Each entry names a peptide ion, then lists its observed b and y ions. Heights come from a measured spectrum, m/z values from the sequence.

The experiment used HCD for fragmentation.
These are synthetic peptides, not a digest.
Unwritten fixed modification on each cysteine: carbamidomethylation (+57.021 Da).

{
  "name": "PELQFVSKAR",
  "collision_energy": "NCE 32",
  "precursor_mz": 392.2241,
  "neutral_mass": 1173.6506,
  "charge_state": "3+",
  "msms": [[175.119,21,"y1"],[227.103,28,"b2"],[231.145,5,"y4++"],[246.156,13,"y2"],[280.679,3,"y5++"],[340.187,18,"b3"],[354.214,2,"y6++"],[374.251,14,"y3"],[418.243,2,"y7++"],[461.283,100,"y4"],[468.245,31,"b4"],[474.785,2,"y8++"],[539.306,2,"y9++"],[560.352,32,"y5"],[615.314,11,"b5"],[707.420,36,"y6"],[835.478,12,"y7"]]
}

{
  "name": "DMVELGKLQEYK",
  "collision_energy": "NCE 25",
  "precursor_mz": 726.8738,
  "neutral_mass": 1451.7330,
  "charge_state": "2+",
  "msms": [[147.113,19,"y1"],[247.075,94,"b2"],[310.176,64,"y2"],[346.143,48,"b3"],[439.219,11,"y3"],[475.186,62,"b4"],[489.785,8,"y8++"],[554.306,37,"y9++"],[567.277,15,"y4"],[572.289,3,"b10++"],[588.270,19,"b5"],[603.840,75,"y10++"],[645.291,8,"b6"],[669.360,43,"y11++"],[680.361,27,"y5"],[773.386,4,"b7"],[808.456,15,"y6"],[865.478,100,"y7"],[886.470,9,"b8"],[978.562,54,"y8"],[1014.529,7,"b9"],[1107.604,60,"y9"],[1143.571,34,"b10"],[1206.673,17,"y10"],[1306.635,9,"b11"]]
}

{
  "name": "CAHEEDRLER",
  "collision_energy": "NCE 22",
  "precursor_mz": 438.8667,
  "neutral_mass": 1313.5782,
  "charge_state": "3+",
  "msms": [[175.119,4,"y1"],[232.075,15,"b2"],[287.177,13,"y4++"],[344.690,49,"y5++"],[369.134,8,"b3"],[409.212,9,"y6++"],[417.246,3,"y3"],[473.733,25,"y7++"],[498.177,4,"b4"],[542.263,100,"y8++"],[570.741,5,"b9++"],[577.781,19,"y9++"],[627.219,14,"b5"],[742.246,3,"b6"]]
}

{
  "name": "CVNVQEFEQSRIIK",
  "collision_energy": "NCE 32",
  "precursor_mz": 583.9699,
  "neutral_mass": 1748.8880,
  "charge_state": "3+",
  "msms": [[147.113,29,"y1"],[260.106,26,"b2"],[260.197,10,"y2"],[373.281,2,"y3"],[374.149,23,"b3"],[473.218,8,"b4"],[510.795,6,"y8++"],[529.382,2,"y4"],[575.317,15,"y9++"],[601.276,3,"b5"],[616.414,14,"y5"],[639.346,41,"y10++"],[688.880,22,"y11++"],[730.319,6,"b6"],[744.473,18,"y6"],[745.902,100,"y12++"],[795.436,11,"y13++"],[873.515,21,"y7"],[1020.584,28,"y8"],[1149.626,24,"y9"],[1277.685,16,"y10"]]
}